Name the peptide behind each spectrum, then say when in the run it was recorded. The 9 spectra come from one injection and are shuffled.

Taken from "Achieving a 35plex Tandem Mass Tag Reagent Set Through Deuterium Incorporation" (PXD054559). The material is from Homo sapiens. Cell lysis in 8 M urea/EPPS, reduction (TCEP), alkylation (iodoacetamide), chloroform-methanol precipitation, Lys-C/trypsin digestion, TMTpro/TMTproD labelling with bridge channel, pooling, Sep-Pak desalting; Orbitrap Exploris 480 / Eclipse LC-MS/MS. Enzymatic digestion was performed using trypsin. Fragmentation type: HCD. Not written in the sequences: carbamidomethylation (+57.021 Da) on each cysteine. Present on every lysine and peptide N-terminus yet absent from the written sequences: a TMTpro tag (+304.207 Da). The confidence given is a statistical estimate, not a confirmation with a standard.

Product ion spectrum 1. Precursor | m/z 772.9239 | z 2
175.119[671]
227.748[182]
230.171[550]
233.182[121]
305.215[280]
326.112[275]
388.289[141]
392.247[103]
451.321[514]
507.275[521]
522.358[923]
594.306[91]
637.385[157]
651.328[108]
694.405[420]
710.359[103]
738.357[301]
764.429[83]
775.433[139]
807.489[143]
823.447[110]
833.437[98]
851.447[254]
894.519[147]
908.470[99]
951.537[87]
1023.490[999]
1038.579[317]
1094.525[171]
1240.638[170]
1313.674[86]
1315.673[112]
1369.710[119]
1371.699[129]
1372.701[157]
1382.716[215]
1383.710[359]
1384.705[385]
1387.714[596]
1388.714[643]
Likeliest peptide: SDSGSLGDAK, probability 99%
Assignments:
175.119[671] <unknown>
227.748[182] <unknown>
230.171[550] <unknown>
233.182[121] <unknown>
305.215[280] <tag ion>
326.112[275] <unknown>
388.289[141] <unknown>
392.247[103] <b1>
451.321[514] <y1>
507.275[521] <b2>
522.358[923] <y2>
594.306[91] <b3>
637.385[157] <y3>
651.328[108] <b4>
694.405[420] <y4>
710.359[103] <a5>
738.357[301] <b5>
764.429[83] <unknown>
775.433[139] <unknown>
807.489[143] <y5>
823.447[110] <a6>
833.437[98] <b6-H2O>
851.447[254] <b6>
894.519[147] <y6>
908.470[99] <b7>
951.537[87] <y7>
1023.490[999] <b8>
1038.579[317] <y8>
1094.525[171] <b9>
1240.638[170] <unknown>
1313.674[86] <unknown>
1315.673[112] <unknown>
1369.710[119] <unknown>
1371.699[129] <unknown>
1372.701[157] <unknown>
1382.716[215] <unknown>
1383.710[359] <unknown>
1384.705[385] <unknown>
1387.714[596] <unknown>
1388.714[643] <unknown>
Elution time: 16.9 minutes

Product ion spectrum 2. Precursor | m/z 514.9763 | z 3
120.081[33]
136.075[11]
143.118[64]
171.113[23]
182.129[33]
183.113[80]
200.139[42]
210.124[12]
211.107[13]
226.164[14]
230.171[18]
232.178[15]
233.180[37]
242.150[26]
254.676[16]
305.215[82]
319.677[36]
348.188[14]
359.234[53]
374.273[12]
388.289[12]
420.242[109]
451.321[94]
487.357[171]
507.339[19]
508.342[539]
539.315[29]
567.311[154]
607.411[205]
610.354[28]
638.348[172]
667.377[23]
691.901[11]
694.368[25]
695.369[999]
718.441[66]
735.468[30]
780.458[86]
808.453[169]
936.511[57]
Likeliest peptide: DFAGIQVGK, probability 99%
Assignments:
120.081[33] <immonium F>
136.075[11] <unknown>
143.118[64] <GI-CO internal>
171.113[23] <GI internal>
182.129[33] <unknown>
183.113[80] <unknown>
200.139[42] <unknown>
210.124[12] <unknown>
211.107[13] <unknown>
226.164[14] <y1++>
230.171[18] <unknown>
232.178[15] <unknown>
233.180[37] <unknown>
242.150[26] <IQ internal>
254.676[16] <y2++>
305.215[82] <tag ion>
319.677[36] <unknown>
348.188[14] <unknown>
359.234[53] <unknown>
374.273[12] <unknown>
388.289[12] <unknown>
420.242[109] <b1>
451.321[94] <y1>
487.357[171] <unknown>
507.339[19] <unknown>
508.342[539] <y2>
539.315[29] <a2>
567.311[154] <b2>
607.411[205] <y3>
610.354[28] <a3>
638.348[172] <b3>
667.377[23] <a4>
691.901[11] <unknown>
694.368[25] <unknown>
695.369[999] <b4>
718.441[66] <y4-NH3>
735.468[30] <y4>
780.458[86] <a5>
808.453[169] <b5>
936.511[57] <b6>
Elution time: 54.9 minutes

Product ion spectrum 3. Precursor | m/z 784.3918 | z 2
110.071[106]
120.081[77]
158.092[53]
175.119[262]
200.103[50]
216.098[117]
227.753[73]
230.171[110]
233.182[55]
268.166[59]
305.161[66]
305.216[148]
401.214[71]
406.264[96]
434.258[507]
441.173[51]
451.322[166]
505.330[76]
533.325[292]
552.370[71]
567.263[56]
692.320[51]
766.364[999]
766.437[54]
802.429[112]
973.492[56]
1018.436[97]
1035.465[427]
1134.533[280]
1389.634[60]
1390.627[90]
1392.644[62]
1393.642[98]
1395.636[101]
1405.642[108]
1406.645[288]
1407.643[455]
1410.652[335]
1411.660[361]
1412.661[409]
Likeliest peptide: EVPGDGNCLFR, probability 90%
Assignments:
110.071[106] <unknown>
120.081[77] <immonium F>
158.092[53] <y1-NH3>
175.119[262] <y1>
200.103[50] <unknown>
216.098[117] <unknown>
227.753[73] <unknown>
230.171[110] <unknown>
233.182[55] <unknown>
268.166[59] <unknown>
305.161[66] <y2-NH3>
305.216[148] <tag ion>
401.214[71] <unknown>
406.264[96] <a1>
434.258[507] <b1>
441.173[51] <PGDGN internal>
451.322[166] <unknown>
505.330[76] <a2>
533.325[292] <b2>
552.370[71] <unknown>
567.263[56] <unknown>
692.320[51] <y5-NH3>
766.364[999] <y6>
766.437[54] <unknown>
802.429[112] <b5>
973.492[56] <b7>
1018.436[97] <y9-NH3>
1035.465[427] <y9>
1134.533[280] <y10>
1389.634[60] <unknown>
1390.627[90] <unknown>
1392.644[62] <unknown>
1393.642[98] <unknown>
1395.636[101] <unknown>
1405.642[108] <unknown>
1406.645[288] <unknown>
1407.643[455] <unknown>
1410.652[335] <unknown>
1411.660[361] <unknown>
1412.661[409] <unknown>
Elution time: 43.4 minutes

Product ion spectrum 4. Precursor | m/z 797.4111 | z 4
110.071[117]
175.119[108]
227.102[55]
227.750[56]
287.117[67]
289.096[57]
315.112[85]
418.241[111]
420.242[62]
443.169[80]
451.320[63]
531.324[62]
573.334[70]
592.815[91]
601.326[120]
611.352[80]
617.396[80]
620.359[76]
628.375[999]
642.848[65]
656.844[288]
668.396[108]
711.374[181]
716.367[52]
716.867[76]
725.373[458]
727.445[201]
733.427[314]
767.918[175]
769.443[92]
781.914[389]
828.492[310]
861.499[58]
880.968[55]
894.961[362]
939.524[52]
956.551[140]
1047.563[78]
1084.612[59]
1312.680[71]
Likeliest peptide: DVTLQGEHQHLPEPGCQQTVPLSVGR, probability 99%
Assignments:
110.071[117] <immonium H>
175.119[108] <y1>
227.102[55] <PE internal>
227.750[56] <unknown>
287.117[67] <unknown>
289.096[57] <CQ internal>
315.112[85] <PGC internal>
418.241[111] <y4>
420.242[62] <b1>
443.169[80] <PGCQ internal>
451.320[63] <unknown>
531.324[62] <y5>
573.334[70] <unknown>
592.815[91] <b8++>
601.326[120] <unknown>
611.352[80] <y6-NH3>
617.396[80] <unknown>
620.359[76] <b3>
628.375[999] <y6>
642.848[65] <unknown>
656.844[288] <b9++>
668.396[108] <unknown>
711.374[181] <unknown>
716.367[52] <b10-H2O++>
716.867[76] <b10-H2O++ isotope>
725.373[458] <b10++>
727.445[201] <y7>
733.427[314] <unknown>
767.918[175] <unknown>
769.443[92] <unknown>
781.914[389] <b11++>
828.492[310] <y8>
861.499[58] <b5>
880.968[55] <unknown>
894.961[362] <b13++>
939.524[52] <y9-NH3>
956.551[140] <y9>
1047.563[78] <b7>
1084.612[59] <y10>
1312.680[71] <b9>
Elution time: 49.1 minutes

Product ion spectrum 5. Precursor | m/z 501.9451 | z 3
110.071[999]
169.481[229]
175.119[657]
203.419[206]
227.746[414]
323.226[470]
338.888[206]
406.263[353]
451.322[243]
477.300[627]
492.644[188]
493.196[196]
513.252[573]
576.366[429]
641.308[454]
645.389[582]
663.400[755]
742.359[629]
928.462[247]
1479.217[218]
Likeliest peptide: TAVSVTQGGHSR, probability 99%
Assignments:
110.071[999] <immonium H>
169.481[229] <unknown>
175.119[657] <y1>
203.419[206] <unknown>
227.746[414] <unknown>
323.226[470] <unknown>
338.888[206] <unknown>
406.263[353] <b1>
451.322[243] <unknown>
477.300[627] <b2>
492.644[188] <unknown>
493.196[196] <unknown>
513.252[573] <y5>
576.366[429] <b3>
641.308[454] <y6>
645.389[582] <b4-H2O>
663.400[755] <b4>
742.359[629] <y7>
928.462[247] <y9>
1479.217[218] <unknown>
Elution time: 11.6 minutes

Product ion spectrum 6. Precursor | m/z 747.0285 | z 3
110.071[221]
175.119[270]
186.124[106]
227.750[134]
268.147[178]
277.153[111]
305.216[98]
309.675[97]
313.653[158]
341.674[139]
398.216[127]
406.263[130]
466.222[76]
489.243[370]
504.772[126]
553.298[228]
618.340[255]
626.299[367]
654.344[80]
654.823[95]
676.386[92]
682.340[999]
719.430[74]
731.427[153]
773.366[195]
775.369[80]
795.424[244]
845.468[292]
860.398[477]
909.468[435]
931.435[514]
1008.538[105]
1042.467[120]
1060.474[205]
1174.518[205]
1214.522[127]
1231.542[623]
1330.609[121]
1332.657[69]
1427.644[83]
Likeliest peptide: TM[+15.9949]ELNVGNEASFHGQER, probability 99%
Assignments:
110.071[221] <immonium H>
175.119[270] <y1>
186.124[106] <unknown>
227.750[134] <unknown>
268.147[178] <unknown>
277.153[111] <unknown>
305.216[98] <tag ion>
309.675[97] <unknown>
313.653[158] <y5++>
341.674[139] <unknown>
398.216[127] <unknown>
406.263[130] <b1>
466.222[76] <y8++>
489.243[370] <y4>
504.772[126] <unknown>
553.298[228] <b2>
618.340[255] <b3-CH4SO>
626.299[367] <y5>
654.344[80] <a3>
654.823[95] <unknown>
676.386[92] <unknown>
682.340[999] <b3>
719.430[74] <unknown>
731.427[153] <b4-CH4SO>
773.366[195] <y6>
775.369[80] <unknown>
795.424[244] <b4>
845.468[292] <b5-CH4SO>
860.398[477] <y7>
909.468[435] <b5>
931.435[514] <y8>
1008.538[105] <b6>
1042.467[120] <y9-H2O>
1060.474[205] <y9>
1174.518[205] <y10>
1214.522[127] <y11-NH3>
1231.542[623] <y11>
1330.609[121] <y12>
1332.657[69] <unknown>
1427.644[83] <unknown>
Elution time: 27.3 minutes

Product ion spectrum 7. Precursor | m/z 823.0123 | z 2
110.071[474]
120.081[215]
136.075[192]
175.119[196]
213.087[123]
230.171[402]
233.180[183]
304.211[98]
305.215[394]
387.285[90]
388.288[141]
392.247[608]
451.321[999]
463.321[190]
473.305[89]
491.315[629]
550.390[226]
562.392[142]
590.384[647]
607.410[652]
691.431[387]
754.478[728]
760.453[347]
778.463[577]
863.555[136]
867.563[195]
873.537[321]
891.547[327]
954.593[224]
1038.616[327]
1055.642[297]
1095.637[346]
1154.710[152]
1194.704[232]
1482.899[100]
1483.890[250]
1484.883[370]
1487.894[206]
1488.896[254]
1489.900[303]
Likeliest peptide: SVVTSIFGVK, probability 99%
Assignments:
110.071[474] <unknown>
120.081[215] <immonium F>
136.075[192] <unknown>
175.119[196] <unknown>
213.087[123] <unknown>
230.171[402] <unknown>
233.180[183] <unknown>
304.211[98] <unknown>
305.215[394] <tag ion>
387.285[90] <unknown>
388.288[141] <unknown>
392.247[608] <b1>
451.321[999] <y1>
463.321[190] <a2>
473.305[89] <b2-H2O>
491.315[629] <b2>
550.390[226] <y2>
562.392[142] <a3>
590.384[647] <b3>
607.410[652] <y3>
691.431[387] <b4>
754.478[728] <y4>
760.453[347] <b5-H2O>
778.463[577] <b5>
863.555[136] <a6>
867.563[195] <y5>
873.537[321] <b6-H2O>
891.547[327] <b6>
954.593[224] <y6>
1038.616[327] <b7>
1055.642[297] <y7>
1095.637[346] <b8>
1154.710[152] <y8>
1194.704[232] <b9>
1482.899[100] <unknown>
1483.890[250] <unknown>
1484.883[370] <unknown>
1487.894[206] <unknown>
1488.896[254] <unknown>
1489.900[303] <unknown>
Elution time: 81.4 minutes

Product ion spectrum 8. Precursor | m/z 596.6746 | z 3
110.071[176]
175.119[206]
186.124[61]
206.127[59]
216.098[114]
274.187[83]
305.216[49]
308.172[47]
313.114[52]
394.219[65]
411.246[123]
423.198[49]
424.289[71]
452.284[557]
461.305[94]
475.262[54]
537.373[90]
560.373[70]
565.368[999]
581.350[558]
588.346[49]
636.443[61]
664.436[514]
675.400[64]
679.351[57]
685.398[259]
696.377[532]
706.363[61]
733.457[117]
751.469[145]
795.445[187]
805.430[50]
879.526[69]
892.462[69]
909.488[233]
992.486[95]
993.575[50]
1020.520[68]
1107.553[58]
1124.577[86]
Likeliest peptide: FLVSQNVDGLHVR, probability 99%
Assignments:
110.071[176] <immonium H>
175.119[206] <y1>
186.124[61] <unknown>
206.127[59] <y3++>
216.098[114] <SQ internal>
274.187[83] <y2>
305.216[49] <tag ion>
308.172[47] <GLH internal>
313.114[52] <unknown>
394.219[65] <y3-NH3>
411.246[123] <y3>
423.198[49] <DGLH internal>
424.289[71] <a1>
452.284[557] <b1>
461.305[94] <unknown>
475.262[54] <unknown>
537.373[90] <a2>
560.373[70] <unknown>
565.368[999] <b2>
581.350[558] <y5>
588.346[49] <unknown>
636.443[61] <a3>
664.436[514] <b3>
675.400[64] <unknown>
679.351[57] <y6-NH3>
685.398[259] <unknown>
696.377[532] <y6>
706.363[61] <unknown>
733.457[117] <b4-H2O>
751.469[145] <b4>
795.445[187] <y7>
805.430[50] <unknown>
879.526[69] <b5>
892.462[69] <y8-NH3>
909.488[233] <y8>
992.486[95] <unknown>
993.575[50] <b6>
1020.520[68] <y9-NH3>
1107.553[58] <y10-NH3>
1124.577[86] <y10>
Elution time: 56.0 minutes

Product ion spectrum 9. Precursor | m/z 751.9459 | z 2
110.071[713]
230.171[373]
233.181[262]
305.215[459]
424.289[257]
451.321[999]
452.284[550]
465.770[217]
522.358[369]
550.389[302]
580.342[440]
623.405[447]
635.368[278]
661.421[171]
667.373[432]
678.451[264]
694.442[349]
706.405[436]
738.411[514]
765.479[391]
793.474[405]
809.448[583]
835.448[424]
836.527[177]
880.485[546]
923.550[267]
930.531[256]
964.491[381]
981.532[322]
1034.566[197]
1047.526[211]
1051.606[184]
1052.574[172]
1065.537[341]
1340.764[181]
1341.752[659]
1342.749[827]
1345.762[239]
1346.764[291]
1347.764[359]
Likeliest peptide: FQSAAATAK, probability 99%
Assignments:
110.071[713] <unknown>
230.171[373] <unknown>
233.181[262] <unknown>
305.215[459] <tag ion>
424.289[257] <a1>
451.321[999] <y1>
452.284[550] <b1>
465.770[217] <unknown>
522.358[369] <y2>
550.389[302] <unknown>
580.342[440] <b2>
623.405[447] <y3>
635.368[278] <unknown>
661.421[171] <unknown>
667.373[432] <b3>
678.451[264] <unknown>
694.442[349] <y4>
706.405[436] <unknown>
738.411[514] <b4>
765.479[391] <y5>
793.474[405] <unknown>
809.448[583] <b5>
835.448[424] <unknown>
836.527[177] <unknown>
880.485[546] <b6>
923.550[267] <y7>
930.531[256] <unknown>
964.491[381] <unknown>
981.532[322] <b7>
1034.566[197] <b8-H2O>
1047.526[211] <unknown>
1051.606[184] <y8>
1052.574[172] <b8>
1065.537[341] <unknown>
1340.764[181] <unknown>
1341.752[659] <unknown>
1342.749[827] <unknown>
1345.762[239] <unknown>
1346.764[291] <unknown>
1347.764[359] <unknown>
Elution time: 29.1 minutes